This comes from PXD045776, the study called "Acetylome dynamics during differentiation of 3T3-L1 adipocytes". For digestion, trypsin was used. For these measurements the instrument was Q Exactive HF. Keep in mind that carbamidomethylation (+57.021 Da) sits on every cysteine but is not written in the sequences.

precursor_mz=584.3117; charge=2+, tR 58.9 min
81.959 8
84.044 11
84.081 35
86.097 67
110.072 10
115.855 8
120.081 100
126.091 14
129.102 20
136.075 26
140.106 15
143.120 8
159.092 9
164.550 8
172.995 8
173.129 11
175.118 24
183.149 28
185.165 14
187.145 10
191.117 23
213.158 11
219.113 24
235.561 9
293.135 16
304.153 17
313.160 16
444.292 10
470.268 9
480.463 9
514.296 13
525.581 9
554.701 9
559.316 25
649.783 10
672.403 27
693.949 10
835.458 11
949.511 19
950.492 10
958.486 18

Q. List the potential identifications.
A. FANYIDK(+42.01)VR - 99%

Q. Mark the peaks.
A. 120.081 [F immonium] | 86.097 [L/I immonium] | 672.403 [y5] | 136.075 [Y immonium] | 559.316 [y4] | 219.113 [b2] | 175.118 [y1] | 191.117 [a2] | 949.511 [y7] | 126.091 [K(ac)-NH3 immonium] | 835.458 [y6] | 444.292 [y3]

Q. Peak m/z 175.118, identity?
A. m/z 175.118 represents y1, namely the last residue (R), charge 1+.